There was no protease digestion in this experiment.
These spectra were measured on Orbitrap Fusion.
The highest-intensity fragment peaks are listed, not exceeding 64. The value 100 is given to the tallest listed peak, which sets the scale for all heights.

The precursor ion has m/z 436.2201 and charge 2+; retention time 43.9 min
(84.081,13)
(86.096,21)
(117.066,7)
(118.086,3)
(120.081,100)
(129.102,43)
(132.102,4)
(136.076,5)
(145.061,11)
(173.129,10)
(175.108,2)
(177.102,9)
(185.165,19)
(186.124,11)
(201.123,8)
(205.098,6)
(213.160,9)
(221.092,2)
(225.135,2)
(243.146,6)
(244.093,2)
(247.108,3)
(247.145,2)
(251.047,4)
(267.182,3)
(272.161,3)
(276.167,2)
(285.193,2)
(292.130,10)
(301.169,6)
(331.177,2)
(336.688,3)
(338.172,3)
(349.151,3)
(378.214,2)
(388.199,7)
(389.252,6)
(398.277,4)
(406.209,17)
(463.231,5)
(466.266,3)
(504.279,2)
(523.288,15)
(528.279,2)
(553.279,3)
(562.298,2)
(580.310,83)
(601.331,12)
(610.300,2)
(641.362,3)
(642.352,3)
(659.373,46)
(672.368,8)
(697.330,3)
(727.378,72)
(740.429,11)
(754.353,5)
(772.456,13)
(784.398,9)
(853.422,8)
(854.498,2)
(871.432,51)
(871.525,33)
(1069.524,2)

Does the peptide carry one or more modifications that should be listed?
No, nothing to report.

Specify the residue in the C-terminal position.
Valine, symbol V.

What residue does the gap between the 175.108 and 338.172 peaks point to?
A difference of 163.064 is observed; it matches tyrosine (Y), residue mass 163.063.

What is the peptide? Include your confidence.
SGFGGKYGV (confidence 99%)

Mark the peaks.
mz,ion
118.086,y_1
175.108,y_2
338.172,y_3
466.266,y_4
523.288,y_5
580.310,y_6
727.378,y_7
784.398,y_8
145.061,b_2
292.130,b_3
349.151,b_4
697.330,b_7
754.353,b_8
117.066,a_2
871.432,prec
177.102,internal GF-CO
186.124,internal GK
205.098,internal GF
221.092,internal YG
243.146,internal GGK
406.209,internal GGKY
84.081,K-NH3 immonium
120.081,F immonium
136.076,Y immonium

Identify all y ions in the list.
y1, y2, y3, y4, y5, y6, y7 and y8.

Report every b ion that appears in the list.
b2, b3, b4, b7 and b8.